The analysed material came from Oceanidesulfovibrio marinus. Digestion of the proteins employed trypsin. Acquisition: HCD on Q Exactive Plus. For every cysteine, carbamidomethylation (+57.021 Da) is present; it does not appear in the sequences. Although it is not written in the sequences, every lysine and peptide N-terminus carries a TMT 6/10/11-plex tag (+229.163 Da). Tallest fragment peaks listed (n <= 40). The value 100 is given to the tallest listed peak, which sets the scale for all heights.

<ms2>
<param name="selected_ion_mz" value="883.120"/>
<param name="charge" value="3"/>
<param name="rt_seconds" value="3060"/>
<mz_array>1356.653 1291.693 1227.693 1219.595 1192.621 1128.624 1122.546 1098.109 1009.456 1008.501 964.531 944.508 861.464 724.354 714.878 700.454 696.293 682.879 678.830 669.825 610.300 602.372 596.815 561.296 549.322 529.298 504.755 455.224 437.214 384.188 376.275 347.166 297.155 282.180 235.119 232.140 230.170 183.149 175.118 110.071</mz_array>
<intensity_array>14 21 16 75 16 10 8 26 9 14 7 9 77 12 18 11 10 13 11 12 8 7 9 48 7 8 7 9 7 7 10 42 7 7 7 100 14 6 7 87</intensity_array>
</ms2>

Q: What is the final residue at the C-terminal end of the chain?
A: R (arginine).

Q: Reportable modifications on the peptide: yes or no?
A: Yes, namely oxidation on M4 and deamidation on N20.

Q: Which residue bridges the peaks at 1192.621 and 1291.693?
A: Delta = 99.072; match: valine (V) (residue mass 99.068).

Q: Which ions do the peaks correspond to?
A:
| m/z | ion |
|---|---|
| 175.118 | y1 +R |
| 232.140 | y2 +G |
| 347.166 | y3 +N(deam) |
| 696.293 | y6 +AYD |
| 1009.456 | y9 +ALE |
| 1122.546 | y10 +L |
| 1219.595 | y11 +P |
| 610.300 | y11++ |
| 1356.653 | y12 +H |
| 678.830 | y12++ |
| 724.354 | b4 |
| 1008.501 | b7 +LGN |
| 1192.621 | b9 +IA |
| 1291.693 | b10 +V |
| 714.878 | b11++ +H |
| 669.825 | y12-H2O++ |
| 944.508 | b7-CH4SO |
| 1128.624 | b9-CH4SO |
| 1227.693 | b10-CH4SO |
| 549.322 | a3 |
| 235.119 | internal HP |
| 282.180 | internal PLA |
| 110.071 | imm(H) |
| 230.170 | intact tag |

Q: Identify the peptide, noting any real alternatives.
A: AEFM(ox)LGNIAVHPLALEAYDN(deam)GR, 99%

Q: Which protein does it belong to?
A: Phosphoenolpyruvate synthase (DQK91_06945, A0A6P1ZK04), residues 631 to 652.